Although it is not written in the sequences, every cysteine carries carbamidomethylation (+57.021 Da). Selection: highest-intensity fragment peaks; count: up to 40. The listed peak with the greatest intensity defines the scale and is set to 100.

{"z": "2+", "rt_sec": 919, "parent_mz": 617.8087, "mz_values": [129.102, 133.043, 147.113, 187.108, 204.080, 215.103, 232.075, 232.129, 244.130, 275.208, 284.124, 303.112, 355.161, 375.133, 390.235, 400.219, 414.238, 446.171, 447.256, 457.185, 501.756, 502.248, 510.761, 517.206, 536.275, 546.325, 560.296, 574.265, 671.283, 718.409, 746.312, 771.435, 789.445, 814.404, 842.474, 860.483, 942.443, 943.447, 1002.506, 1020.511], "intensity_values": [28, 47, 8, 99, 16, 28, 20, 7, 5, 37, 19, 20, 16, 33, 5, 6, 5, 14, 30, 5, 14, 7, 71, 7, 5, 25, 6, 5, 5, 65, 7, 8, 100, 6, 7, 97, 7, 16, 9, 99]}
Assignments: y1 = 147.113 | y2 = 275.208 | y3 = 390.235 | y4 = 447.256 | y5 = 546.325 | y7 = 718.409 | y8 = 789.445 | y9 = 860.483 | y10 = 1020.511 | y10^2+ = 510.761 | y11^2+ = 560.296 | b2 = 215.103 | b3 = 375.133 | b4 = 446.171 | b5 = 517.206 | y1-H2O = 129.102 | y8-H2O = 771.435 | y9-H2O = 842.474 | y10-H2O = 1002.506 | y10-H2O^2+ = 501.756 | y10-NH3^2+ = 502.248 | b7-H2O = 671.283 | a2 = 187.108 | internal CA-CO = 204.080 | internal CA = 232.075 | internal DK = 244.130 | internal CAA = 303.112 | internal VGDK = 400.219 | imm C(cam) = 133.043
Potential peptides:
- DVCAATAVGDKK 0.99
Theoretical neutral mass: 1233.6023 Da
Share of listed intensity explained: 90%
Cleavages seen: 10 of 11
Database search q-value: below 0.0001

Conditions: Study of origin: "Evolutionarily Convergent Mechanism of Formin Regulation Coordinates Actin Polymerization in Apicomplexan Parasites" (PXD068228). Species: Toxoplasma gondii ME49. Conditions of this sample: strain: ME49; extract: in-gel tryptic digest. Enzymatic digestion was performed using trypsin. Tandem mass spectra were obtained on Orbitrap Eclipse.